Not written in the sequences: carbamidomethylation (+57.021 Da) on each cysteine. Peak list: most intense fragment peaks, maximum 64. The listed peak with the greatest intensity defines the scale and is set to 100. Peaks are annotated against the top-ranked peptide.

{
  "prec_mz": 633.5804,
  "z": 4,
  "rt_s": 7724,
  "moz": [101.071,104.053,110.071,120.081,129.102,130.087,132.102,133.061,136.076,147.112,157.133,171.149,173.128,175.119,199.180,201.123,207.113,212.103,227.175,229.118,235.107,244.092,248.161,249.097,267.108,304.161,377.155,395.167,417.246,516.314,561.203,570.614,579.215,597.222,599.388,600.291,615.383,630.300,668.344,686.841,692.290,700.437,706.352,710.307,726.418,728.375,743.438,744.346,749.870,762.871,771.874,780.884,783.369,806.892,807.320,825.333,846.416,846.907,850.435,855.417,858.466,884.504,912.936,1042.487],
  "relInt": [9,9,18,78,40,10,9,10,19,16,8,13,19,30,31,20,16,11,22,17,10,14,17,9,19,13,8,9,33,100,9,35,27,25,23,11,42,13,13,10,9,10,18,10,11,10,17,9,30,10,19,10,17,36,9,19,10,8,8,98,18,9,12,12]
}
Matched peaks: 175.12 y1 +R, 304.16 y2 +E, 417.25 y3 +L, 516.31 y4 +V, 615.38 y5 +V, 743.44 y6 +Q, 858.47 y7 +D, 630.30 b10^2, 686.84 b11^2 +L, 780.88 b13^2 +TS, 726.42 y6-NH3, 235.11 b4-H2O^2, 771.87 b13-H2O^2, 101.07 imm. Q
Candidates:
#1 DKNELKEICELTSIDQVVLER: 99%
Theoretical neutral mass: 2530.2949 Da
Precursor mass error: -0.9 ppm
Matched intensity: 27%
Neutral mass: 2530.292 Da
Probable second peptide in the scan: EHQDSLDPNSPRDFIDCFLTK (4+), giving 147.11 y1, 248.16 y2, 267.11 b2, 395.17 b3, 597.22 b5, 668.34 y5, 710.31 b6, 783.37 y6, 825.33 b7

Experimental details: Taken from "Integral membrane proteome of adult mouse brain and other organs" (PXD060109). Sample source (organism): Mus musculus. Sample conditions: genotype: wild type; material: lung; extract: integral membrane fraction (carbonate-extracted); time: adult. The enzyme used for digestion was trypsin.